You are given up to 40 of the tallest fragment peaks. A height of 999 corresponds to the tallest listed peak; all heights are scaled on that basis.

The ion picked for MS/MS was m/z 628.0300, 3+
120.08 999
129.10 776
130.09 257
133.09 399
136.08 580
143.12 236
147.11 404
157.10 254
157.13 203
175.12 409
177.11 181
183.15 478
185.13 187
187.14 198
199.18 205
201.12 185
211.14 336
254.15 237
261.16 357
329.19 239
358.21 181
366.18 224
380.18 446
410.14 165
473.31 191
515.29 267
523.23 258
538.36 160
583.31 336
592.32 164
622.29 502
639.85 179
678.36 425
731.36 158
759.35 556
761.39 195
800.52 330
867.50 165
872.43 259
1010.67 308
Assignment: (carb)-DNHLVHLPLTLILVNK
Confidence: near certain
Modified residues: carbamylation on the N-terminus | Elemental formula: C86H144N24O23 | Calculated monoisotopic mass: 1881.0836 Da | Intensity explained: 46% | Backbone bonds with an ion: 10 of 15 | From protein: Rho GTPase-activating protein 35 (ARHGAP35, Q9NRY4) | Order not shown by the fragments: D1-H3, P8-L9, L13-V14
Fragment assignments:
  147.11 y(1) +K
  261.16 y(2) +N
  473.31 y(4) +LV
  800.52 y(7) +TLI
  1010.67 y(9) +PL
  410.14 b(3) +(carb)-DNH
  523.23 b(4) +L
  622.29 b(5) +V
  759.35 b(6) +H
  380.18 b(6)²⁺
  872.43 b(7) +L
  592.32 b(10)²⁺ +PLT
  129.10 y(1)-H2O
  130.09 y(1)-NH3
  583.31 b(10)-H2O²⁺
  639.85 b(11)-H2O²⁺
  731.36 a(6)
  538.36 int(PLTLI)

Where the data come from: The sample analysed here came from Homo sapiens. Conditions of this sample: run type: fraction series; strain: HEK293; material: cells; dose: 1 mg peptide; fraction: 04. The protease here was trypsin. Ions fragmented via HCD.